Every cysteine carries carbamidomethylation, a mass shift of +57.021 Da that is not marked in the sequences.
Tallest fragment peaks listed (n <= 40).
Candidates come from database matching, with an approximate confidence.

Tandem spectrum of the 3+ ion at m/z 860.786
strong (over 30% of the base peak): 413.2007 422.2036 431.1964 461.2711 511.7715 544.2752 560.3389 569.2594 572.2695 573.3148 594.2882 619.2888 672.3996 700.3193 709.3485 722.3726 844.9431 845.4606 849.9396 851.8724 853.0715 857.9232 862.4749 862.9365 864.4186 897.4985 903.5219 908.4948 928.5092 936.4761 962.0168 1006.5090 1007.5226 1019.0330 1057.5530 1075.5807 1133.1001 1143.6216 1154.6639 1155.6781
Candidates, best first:
- ALMDINESPVYVLLNPAINHTQK (90%)
Mods: none | Monoisotopic mass: 2579.3418 Da | Explained intensity: 29% | Cleavages seen: 7 of 22 | Protein match: COP9 signalosome complex subunit 6a (CSN6A, Q8W206) | Protein positions: 129-151 | Species: Arabidopsis thaliana | Order taken from the database: A1-M3, S8-L14, P16-K23
Annotation: internal ESPV at 413.2007 | b4 at 431.1964 | y9 2+ at 511.7715 | b5 at 544.2752 | y15-NH3 2+ at 845.4606 | y16 2+ at 897.4985 | y8 at 908.4948 | y17 2+ at 962.0168 | y18 2+ at 1019.0330 | y19 2+ at 1075.5807 | y20 2+ at 1133.1001

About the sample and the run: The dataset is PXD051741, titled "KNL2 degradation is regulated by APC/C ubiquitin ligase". The material is from Arabidopsis thaliana. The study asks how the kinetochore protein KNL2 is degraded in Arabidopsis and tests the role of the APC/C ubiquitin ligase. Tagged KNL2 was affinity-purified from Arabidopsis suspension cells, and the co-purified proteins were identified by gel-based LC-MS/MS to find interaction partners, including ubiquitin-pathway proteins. Experimental condition: extract: IgG bead affinity purification, in-gel tryptic digest. Cleavage enzyme: trypsin. Instrument of acquisition: maXis.